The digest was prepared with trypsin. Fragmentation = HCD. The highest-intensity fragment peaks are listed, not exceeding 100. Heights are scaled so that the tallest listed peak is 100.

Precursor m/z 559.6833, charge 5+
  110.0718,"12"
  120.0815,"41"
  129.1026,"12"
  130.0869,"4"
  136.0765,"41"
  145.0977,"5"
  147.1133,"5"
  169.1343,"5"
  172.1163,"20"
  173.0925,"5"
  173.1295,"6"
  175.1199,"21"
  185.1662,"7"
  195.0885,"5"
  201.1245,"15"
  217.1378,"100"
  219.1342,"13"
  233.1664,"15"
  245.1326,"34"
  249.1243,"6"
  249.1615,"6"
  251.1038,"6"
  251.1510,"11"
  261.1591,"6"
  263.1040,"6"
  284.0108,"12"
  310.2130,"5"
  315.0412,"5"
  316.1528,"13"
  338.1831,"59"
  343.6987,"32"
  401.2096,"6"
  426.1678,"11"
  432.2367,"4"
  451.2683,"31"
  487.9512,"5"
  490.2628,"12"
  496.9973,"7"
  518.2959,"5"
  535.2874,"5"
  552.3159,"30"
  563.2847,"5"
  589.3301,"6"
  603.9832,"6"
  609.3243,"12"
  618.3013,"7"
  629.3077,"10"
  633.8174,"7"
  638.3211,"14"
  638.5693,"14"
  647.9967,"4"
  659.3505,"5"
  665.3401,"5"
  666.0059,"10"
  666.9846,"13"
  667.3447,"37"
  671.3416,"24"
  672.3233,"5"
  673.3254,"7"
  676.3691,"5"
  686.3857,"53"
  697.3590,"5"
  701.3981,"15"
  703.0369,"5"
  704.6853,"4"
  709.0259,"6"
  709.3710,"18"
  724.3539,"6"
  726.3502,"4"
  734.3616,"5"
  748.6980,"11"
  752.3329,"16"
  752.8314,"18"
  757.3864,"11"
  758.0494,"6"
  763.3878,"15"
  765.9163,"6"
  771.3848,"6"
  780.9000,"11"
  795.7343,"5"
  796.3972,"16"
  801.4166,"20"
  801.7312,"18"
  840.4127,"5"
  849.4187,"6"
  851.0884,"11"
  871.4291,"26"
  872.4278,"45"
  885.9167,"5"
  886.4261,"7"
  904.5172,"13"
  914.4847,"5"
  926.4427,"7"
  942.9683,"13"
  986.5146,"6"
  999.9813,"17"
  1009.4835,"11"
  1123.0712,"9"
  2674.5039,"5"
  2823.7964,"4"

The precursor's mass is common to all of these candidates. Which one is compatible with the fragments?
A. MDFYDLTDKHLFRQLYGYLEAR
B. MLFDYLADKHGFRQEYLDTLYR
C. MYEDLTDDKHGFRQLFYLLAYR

B (MLFDYLADKHGFRQEYLDTLYR).

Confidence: confident
Assigned peaks: 110.0718 [immonium H] | 120.0815 [immonium F] | 136.0765 [immonium Y] | 175.1199 [y1] | 217.1378 [a2] | 245.1326 [b2] | 338.1831 [y2] | 426.1678 [int(FDY)] | 432.2367 [int(FRQ)] | 451.2683 [y3] | 535.2874 [y4-NH3] | 552.3159 [y4] | 609.3243 [y14³⁺] | 667.3447 [y5] | 671.3416 [y16³⁺] | 672.3233 [b16³⁺] | 709.0259 [y17³⁺] | 763.3878 [y18³⁺] | 780.9000 [y12²⁺] | 801.7312 [y19³⁺] | 840.4127 [y13-H2O²⁺] | 849.4187 [y13²⁺] | 926.4427 [b15²⁺]